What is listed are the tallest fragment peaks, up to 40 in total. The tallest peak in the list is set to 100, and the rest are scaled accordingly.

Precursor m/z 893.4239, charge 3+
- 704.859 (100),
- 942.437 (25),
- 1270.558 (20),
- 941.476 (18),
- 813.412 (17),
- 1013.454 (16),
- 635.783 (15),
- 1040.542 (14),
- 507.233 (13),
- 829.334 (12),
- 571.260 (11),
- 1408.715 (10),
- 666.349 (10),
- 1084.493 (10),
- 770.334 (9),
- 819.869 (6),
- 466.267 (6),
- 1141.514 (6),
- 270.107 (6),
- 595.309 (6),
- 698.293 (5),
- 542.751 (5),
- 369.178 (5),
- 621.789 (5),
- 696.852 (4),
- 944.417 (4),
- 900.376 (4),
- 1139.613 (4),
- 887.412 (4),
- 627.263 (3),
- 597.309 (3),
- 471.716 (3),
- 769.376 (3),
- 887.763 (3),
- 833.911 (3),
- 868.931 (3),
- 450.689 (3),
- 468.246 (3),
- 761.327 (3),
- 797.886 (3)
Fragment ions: 466.27 y4; 595.31 y5; 666.35 y6; 813.41 y7; 941.48 y8; 1040.54 y9; 1139.61 y10; 1408.72 y13; 704.86 y13^2+; 769.38 y14^2+; 797.89 y15^2+; 868.93 y17^2+; 627.26 b5; 698.29 b6; 829.33 b7; 471.72 b8^2+; 1013.45 b9; 507.23 b9^2+; 1084.49 b10; 542.75 b10^2+; 1141.51 b11; 571.26 b11^2+; 1270.56 b12; 635.78 b12^2+; 770.33 b15^2+; 819.87 b16^2+; 761.33 b15-18^2+; 270.11 internal-PGD; 369.18 internal-PGDV; 468.25 internal-PGDVV
Assignment: LSEHC[Carbamidomethyl]AMLAAGEPGDVVQFAEYVGK (99%)
Mods: carbamidomethylation on C5; Elemental formula: C117H180N30O38S2; Calculated mass: 2677.2516 Da; Precursor mass error: -0.7 ppm; Explained intensity: 86%; Neutral mass: 2677.250 Da; Order not shown by the fragments: L1-C5, P13-D15, Y22-K25

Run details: The sample was sourced from Adineta vaga. Sample details: material: whole animal soluble protein extract. Digested with trypsin. Mass spectrometer used: timsTOF Pro.